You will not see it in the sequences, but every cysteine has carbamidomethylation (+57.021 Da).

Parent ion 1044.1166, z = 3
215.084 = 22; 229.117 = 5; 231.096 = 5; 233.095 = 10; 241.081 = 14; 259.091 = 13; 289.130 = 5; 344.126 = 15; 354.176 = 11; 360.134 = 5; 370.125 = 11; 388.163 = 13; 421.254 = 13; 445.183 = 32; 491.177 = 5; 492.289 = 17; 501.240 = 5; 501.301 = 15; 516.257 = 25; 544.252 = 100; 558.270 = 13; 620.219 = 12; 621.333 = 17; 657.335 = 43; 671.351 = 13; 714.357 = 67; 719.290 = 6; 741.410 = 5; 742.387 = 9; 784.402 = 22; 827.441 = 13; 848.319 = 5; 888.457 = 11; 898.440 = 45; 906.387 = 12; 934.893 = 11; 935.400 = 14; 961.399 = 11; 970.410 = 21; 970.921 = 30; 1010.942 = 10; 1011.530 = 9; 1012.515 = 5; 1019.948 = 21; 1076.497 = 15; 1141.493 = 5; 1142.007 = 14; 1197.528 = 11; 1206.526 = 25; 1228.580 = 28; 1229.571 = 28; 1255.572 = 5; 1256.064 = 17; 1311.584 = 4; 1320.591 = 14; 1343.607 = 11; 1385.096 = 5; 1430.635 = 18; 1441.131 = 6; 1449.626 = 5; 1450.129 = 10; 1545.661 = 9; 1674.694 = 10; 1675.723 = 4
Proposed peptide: MTEEEVEMLVAGHEDSN(deam)GCINYEAFVR
Probability correct: 0.99
PTMs: deamidation on N17 | Formula: C131H200N34O49S3 | Monoisotopic mass: 3129.3366 Da | Mass error: -2.7 ppm | Backbone bonds with an ion: 22 of 26 | Observed mass: 3129.328 Da
Ions assigned:
- b2-H2O, 215.084
- internal EV, 229.117
- internal TE, 231.096
- b2, 233.095
- internal EE-H2O, 241.081
- internal EE, 259.091
- b3-H2O, 344.126
- internal CIN, 388.163
- y3, 421.254
- internal GCIN, 445.183
- b4, 491.177
- y4, 492.289
- b5, 620.219
- y5, 621.333
- b6, 719.290
- y6, 784.402
- b7, 848.319
- y7, 898.440
- y15 2+, 906.387
- y16 2+, 934.893
- y16 2+ M+1, 935.400
- y17-H2O 2+, 961.399
- y17 2+, 970.410
- y18-H2O 2+, 1010.942
- y8, 1011.530
- y18 2+, 1019.948
- y19 2+, 1076.497
- y20 2+, 1142.007
- y21-H2O 2+, 1197.528
- y21 2+, 1206.526
- y10, 1228.580
- y22 2+, 1256.064
- y23-H2O 2+, 1311.584
- y23 2+, 1320.591
- y11, 1343.607
- y24 2+, 1385.096
- y12, 1430.635
- y25-NH3 2+, 1441.131
- y25 2+, 1449.626
- y25 2+ M+1, 1450.129
- y13, 1545.661
- y14, 1674.694

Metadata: Sample from Homo sapiens. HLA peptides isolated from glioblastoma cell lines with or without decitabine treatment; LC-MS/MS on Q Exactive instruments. The fragmentation method was HCD.